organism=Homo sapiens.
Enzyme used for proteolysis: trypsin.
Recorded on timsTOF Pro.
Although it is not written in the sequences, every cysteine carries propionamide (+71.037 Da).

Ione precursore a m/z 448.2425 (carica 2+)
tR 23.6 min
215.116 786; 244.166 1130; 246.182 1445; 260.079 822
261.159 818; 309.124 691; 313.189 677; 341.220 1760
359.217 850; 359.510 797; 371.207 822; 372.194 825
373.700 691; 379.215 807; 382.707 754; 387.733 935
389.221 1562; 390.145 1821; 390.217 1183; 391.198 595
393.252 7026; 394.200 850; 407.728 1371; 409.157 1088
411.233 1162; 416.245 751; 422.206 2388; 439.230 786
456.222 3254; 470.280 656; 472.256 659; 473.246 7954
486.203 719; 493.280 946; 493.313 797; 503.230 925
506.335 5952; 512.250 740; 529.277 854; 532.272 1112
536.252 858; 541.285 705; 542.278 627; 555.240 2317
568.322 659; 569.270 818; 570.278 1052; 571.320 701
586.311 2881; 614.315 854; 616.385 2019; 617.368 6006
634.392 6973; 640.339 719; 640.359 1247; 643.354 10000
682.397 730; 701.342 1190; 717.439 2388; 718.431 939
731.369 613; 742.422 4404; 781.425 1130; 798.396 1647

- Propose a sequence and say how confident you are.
  1) GGM(ox)QIFVK (0.99)

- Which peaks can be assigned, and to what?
  - y2, 246.182
- y6-NH3^2, 382.707
- int QIF, 389.221
- b4, 390.145
- y3, 393.252
- precursor-H2O^2, 439.230
- b5-NH3, 486.203
- b5, 503.230
- y4, 506.335
- int M(ox)QIF, 536.252
- y5-NH3, 617.368
- y5, 634.392
- y6, 781.425

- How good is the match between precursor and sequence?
  m/z calculated: 448.2389. Resulting error: +7.9 ppm.